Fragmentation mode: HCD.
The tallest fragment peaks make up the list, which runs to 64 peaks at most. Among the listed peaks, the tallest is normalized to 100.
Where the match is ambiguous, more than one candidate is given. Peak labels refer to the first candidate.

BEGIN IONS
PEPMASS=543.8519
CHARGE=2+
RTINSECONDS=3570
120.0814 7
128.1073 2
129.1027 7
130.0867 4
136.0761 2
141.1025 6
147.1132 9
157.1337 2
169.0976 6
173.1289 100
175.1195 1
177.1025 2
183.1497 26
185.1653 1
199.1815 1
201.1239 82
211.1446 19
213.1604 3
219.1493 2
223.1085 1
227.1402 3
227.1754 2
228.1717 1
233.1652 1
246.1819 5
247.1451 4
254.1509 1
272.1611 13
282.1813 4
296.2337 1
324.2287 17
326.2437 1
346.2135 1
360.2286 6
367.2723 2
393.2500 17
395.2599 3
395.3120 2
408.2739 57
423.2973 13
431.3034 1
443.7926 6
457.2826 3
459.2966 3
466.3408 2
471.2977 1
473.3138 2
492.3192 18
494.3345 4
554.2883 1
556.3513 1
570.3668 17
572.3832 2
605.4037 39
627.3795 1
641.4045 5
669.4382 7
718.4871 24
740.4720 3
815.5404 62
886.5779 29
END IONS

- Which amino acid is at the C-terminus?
  Lysine (K)

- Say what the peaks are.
  y_1 = 147.1132, y_2 = 246.1819, y_3 = 393.2500, y_4 = 492.3192, y_5 = 605.4037, y_6 = 718.4871, y_7 = 815.5404, y_7^2 = 408.2739, y_8 = 886.5779, y_8^2 = 443.7926, b_2 = 201.1239, b_3 = 272.1611, y_1-H2O = 129.1027, y_1-NH3 = 130.0867, y_2-H2O = 228.1717, b_3-H2O = 254.1509, a_2 = 173.1289, int. AP-CO = 141.1025, int. AP = 169.0976, int. PI-CO = 183.1497, int. IV-CO = 185.1653, int. II-CO = 199.1815, int. PI = 211.1446, int. IV = 213.1604, int. VF-CO = 219.1493, int. II = 227.1754, int. VF = 247.1451, int. LAP = 282.1813, int. PII = 324.2287, int. IIV = 326.2437, int. VFV = 346.2135, int. IVF = 360.2286, int. PIIV = 423.2973, int. IVFV = 459.2966, int. IIVF = 473.3138, int. PIIVF = 570.3668, int. PIIVFV = 669.4382, imm(F) = 120.0814

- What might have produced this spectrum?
  SLAPIIVFVK 99%

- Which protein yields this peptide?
  Voltage-dependent L-type calcium channel subunit beta-3 (CACNB3, P54284), residues 284 to 293.

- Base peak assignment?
  Assignment for m/z 173.1289: a_2, i.e. the first 2 residues (SL), charge 1+, minus CO.